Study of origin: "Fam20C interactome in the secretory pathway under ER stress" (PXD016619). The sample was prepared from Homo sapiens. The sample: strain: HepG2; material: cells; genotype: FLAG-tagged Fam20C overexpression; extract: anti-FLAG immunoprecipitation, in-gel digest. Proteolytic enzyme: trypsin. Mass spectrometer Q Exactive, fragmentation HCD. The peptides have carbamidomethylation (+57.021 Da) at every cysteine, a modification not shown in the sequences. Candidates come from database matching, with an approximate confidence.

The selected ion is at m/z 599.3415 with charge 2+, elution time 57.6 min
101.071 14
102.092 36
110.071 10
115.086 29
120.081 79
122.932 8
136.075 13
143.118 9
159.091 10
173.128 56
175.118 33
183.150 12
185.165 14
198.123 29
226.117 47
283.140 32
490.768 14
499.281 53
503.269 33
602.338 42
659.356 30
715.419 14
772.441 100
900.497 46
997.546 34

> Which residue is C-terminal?
Arginine, written R.

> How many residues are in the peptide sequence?
The peptide has 11 residues.

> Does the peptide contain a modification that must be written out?
No, none to report.

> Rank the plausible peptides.
SIPQGIVAAWR - 99%

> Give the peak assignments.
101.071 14 Q immonium
102.092 36 none
110.071 10 none
115.086 29 none
120.081 79 none
122.932 8 none
136.075 13 none
143.118 9 none
159.091 10 W immonium
173.128 56 a2
175.118 33 y1
183.150 12 none
185.165 14 none
198.123 29 PQ-CO internal
226.117 47 PQ internal
283.140 32 PQG internal
490.768 14 y9-NH3++
499.281 53 y9++
503.269 33 y4
602.338 42 y5
659.356 30 none
715.419 14 y6
772.441 100 y7
900.497 46 y8
997.546 34 y9

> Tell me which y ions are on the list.
y1, y4, y5, y6, y7, y8 and y9.

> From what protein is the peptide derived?
Mesothelin (MSLN, Q13421), residues 262 to 272.